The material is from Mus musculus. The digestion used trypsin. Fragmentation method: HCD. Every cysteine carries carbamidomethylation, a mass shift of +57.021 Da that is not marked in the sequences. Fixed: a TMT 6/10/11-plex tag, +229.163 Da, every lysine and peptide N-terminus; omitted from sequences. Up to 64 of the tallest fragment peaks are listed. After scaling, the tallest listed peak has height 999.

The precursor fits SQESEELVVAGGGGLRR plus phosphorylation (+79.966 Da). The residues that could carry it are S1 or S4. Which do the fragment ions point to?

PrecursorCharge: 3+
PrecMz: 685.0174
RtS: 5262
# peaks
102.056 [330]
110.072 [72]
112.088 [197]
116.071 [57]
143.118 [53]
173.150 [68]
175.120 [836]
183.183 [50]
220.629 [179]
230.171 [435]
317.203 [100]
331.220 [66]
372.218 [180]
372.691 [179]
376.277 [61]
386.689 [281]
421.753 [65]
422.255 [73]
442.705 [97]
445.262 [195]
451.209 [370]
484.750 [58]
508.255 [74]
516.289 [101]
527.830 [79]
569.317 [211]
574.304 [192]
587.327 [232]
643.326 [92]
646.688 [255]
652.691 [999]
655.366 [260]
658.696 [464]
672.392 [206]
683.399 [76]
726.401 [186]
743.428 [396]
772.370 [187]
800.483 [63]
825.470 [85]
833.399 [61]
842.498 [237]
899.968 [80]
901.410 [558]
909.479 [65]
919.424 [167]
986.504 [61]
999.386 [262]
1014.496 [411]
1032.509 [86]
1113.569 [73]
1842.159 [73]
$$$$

The modified site is S4, giving SQES[Phospho]EELVVAGGGGLRR. The signal assigned to b1 at 317.203, b2 at 445.262 and b3 at 574.304 is compatible with S4 and not with S1.

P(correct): 99%
Peak annotations: 102.056 -> imm. E, 112.088 -> imm. R-NH3, 175.120 -> y1, 230.171 -> cleaved tag, 317.203 -> b1, 331.220 -> y2, 372.218 -> y8++, 421.753 -> y9++, 445.262 -> b2, 527.830 -> y11++, 574.304 -> b3, 643.326 -> b4-H3PO4, 655.366 -> y7-NH3, 672.392 -> y7, 726.401 -> y8-NH3, 743.428 -> y8, 772.370 -> b5-H3PO4, 825.470 -> y9-NH3, 842.498 -> y9, 901.410 -> b6-H3PO4, 999.386 -> b6, 1014.496 -> b7-H3PO4, 1113.569 -> b8-H3PO4